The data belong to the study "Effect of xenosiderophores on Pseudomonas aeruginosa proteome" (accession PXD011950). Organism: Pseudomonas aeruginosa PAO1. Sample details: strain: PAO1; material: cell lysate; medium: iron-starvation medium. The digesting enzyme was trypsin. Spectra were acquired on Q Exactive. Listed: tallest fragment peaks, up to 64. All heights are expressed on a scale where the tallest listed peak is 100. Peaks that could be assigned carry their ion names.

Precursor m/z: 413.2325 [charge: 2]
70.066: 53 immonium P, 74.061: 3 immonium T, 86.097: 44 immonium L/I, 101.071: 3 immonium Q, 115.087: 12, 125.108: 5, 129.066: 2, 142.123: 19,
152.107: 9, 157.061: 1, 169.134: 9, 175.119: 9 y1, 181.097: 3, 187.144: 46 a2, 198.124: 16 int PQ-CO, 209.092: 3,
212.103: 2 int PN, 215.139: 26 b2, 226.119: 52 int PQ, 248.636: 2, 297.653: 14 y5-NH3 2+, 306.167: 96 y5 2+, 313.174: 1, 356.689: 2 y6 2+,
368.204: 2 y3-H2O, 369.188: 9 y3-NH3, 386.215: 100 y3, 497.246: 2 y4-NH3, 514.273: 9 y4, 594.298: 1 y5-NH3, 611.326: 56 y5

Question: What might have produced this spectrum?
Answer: LTPQPNR (confident)

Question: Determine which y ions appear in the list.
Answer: y1, y3, y4, y5 and y6.